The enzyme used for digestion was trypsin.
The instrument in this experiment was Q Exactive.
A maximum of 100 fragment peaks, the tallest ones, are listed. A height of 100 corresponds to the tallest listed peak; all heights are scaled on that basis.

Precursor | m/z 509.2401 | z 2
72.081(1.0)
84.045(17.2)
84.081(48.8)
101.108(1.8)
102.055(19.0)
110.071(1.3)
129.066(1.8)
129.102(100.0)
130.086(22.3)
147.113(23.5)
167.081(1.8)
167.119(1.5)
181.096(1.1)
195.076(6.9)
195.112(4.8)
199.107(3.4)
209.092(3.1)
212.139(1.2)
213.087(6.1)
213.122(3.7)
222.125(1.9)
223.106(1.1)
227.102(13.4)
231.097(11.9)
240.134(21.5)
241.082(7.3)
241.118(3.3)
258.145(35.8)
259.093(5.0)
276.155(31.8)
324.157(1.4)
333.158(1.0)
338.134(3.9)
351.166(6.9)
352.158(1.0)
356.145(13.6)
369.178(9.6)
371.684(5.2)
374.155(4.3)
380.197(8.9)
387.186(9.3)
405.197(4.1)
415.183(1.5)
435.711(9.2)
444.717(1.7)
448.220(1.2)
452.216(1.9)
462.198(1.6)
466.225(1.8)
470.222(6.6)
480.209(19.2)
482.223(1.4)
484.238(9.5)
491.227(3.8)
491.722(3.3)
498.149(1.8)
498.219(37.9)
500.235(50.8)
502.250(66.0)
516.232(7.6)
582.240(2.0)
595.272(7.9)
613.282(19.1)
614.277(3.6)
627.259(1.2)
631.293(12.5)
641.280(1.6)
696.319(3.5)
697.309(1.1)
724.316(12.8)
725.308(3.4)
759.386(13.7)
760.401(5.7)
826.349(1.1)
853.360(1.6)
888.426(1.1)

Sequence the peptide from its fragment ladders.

The neutral mass calculated from the precursor m/z 509.2401 and charge 2+ is 1016.466 Da.

y ions read from the C-terminal end; the starting point is water plus a proton (19.018):
y1 147.113: +128.095 = K
y2 276.155: +129.042 = E
y3 405.197: +129.042 = E
y4 502.250: +97.053 = P
y5 631.293: +129.043 = E
y6 759.386: +128.093 = K
y7 888.426: +129.040 = E
Going from the last y ion to the whole peptide (MH+): 129.05 = E

Series: b; read from: N-terminus; start: a proton (1.007):
b2 259.093: +258.086 = a mass that would fit E + E
b3 387.186: +128.093 = K
b4 516.232: +129.046 = E
b5 613.282: +97.050 = P
The whole peptide (MH+ - H2O) lies 386.18 above the last b ion, matching an open gap

EEKEPEEK matches; calculated mass 1016.466 Da.

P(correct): 99%
Identified fragments:
immonium E-H2O 84.045
immonium K-NH3 84.081
immonium K 101.108
a1 102.055
y1-H2O 129.102
y1-NH3 130.086
y1 147.113
int(EP-CO) 199.107
int(EP-H2O) 209.092
int(EP) 227.102
a2 231.097
b2-H2O 241.082
y2-H2O 258.145
b2 259.093
y2 276.155
int(EPE-H2O) 338.134
int(EPE) 356.145
b3-H2O 369.178
y6-NH3++ 371.684
y6++ 380.197
b3 387.186
y3 405.197
y7-H2O++ 435.711
y7++ 444.717
y4-H2O 484.238
b4-H2O 498.219
precursor-H2O++ 500.235
y4 502.250
b4 516.232
b5-H2O 595.272
b5 613.282
y5 631.293
b6-H2O 724.316
b6-NH3 725.308
y6 759.386
b7-H2O 853.360
y7 888.426